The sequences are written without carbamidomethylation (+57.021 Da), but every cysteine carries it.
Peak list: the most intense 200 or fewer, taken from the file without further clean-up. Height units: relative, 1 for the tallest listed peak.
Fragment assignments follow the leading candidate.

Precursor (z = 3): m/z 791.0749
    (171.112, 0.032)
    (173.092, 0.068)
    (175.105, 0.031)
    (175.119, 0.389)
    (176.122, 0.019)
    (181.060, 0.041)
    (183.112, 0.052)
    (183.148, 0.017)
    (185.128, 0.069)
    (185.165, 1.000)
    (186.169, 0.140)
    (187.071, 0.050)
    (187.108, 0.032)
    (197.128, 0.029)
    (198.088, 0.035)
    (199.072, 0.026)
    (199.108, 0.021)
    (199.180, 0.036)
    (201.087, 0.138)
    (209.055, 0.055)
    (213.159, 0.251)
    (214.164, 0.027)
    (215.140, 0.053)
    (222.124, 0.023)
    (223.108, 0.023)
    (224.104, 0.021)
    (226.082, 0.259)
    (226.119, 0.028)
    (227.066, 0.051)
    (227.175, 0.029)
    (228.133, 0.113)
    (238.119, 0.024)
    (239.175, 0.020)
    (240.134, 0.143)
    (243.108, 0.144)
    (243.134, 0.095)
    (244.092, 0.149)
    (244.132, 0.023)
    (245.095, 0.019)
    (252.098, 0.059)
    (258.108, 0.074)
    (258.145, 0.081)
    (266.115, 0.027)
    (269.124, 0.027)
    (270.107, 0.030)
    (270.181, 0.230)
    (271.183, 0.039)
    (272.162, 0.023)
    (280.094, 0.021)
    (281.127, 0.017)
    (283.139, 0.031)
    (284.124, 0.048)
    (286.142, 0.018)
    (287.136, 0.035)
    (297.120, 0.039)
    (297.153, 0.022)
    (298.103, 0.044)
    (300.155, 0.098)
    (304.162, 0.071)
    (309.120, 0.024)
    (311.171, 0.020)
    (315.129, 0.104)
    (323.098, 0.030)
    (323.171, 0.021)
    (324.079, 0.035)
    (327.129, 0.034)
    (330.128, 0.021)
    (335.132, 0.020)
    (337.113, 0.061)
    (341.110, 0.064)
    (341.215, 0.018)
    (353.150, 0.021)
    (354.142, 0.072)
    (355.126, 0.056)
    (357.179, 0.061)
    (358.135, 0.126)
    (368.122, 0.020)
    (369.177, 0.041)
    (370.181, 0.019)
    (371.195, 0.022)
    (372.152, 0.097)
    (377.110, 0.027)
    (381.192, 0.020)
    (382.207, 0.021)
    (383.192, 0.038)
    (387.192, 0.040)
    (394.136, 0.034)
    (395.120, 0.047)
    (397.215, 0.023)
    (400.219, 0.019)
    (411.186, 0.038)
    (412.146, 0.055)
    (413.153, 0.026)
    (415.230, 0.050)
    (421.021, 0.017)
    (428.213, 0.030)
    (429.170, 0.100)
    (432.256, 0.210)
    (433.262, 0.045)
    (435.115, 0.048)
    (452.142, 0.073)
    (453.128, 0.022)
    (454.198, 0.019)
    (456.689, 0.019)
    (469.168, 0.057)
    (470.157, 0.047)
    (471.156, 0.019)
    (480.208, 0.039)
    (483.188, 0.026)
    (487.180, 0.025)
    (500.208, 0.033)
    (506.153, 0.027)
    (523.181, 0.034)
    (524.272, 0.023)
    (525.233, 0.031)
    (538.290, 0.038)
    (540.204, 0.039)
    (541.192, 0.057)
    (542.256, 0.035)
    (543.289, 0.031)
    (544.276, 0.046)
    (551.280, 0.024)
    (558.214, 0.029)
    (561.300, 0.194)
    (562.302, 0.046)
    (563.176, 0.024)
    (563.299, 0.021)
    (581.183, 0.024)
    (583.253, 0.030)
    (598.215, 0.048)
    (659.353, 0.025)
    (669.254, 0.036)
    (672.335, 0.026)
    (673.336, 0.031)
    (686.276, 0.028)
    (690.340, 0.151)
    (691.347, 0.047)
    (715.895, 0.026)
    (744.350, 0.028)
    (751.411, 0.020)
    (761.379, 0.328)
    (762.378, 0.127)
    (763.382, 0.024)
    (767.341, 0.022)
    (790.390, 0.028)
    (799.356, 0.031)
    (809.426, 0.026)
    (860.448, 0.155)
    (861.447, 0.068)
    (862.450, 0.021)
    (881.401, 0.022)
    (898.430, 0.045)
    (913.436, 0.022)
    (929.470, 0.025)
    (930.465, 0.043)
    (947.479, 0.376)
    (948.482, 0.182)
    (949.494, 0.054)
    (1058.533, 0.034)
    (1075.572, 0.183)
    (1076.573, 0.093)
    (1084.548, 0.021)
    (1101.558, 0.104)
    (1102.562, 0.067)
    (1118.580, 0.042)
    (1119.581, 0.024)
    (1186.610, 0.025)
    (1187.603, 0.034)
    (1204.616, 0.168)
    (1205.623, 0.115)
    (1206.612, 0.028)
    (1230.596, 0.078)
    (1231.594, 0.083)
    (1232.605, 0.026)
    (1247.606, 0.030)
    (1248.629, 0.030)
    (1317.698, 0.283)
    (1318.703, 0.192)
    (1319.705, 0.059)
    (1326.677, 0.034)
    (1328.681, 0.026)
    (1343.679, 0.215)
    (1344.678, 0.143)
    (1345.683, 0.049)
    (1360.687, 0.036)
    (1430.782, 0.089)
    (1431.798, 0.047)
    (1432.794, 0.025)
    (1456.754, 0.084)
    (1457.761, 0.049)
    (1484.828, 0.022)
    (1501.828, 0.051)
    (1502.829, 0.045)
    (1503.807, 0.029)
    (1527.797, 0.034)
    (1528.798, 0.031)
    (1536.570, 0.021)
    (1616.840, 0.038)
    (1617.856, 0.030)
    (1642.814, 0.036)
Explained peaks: none
Best match: unidentified
Measured neutral mass: 2370.203 Da

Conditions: The enzyme used for digestion was trypsin. Fragmentation method: HCD.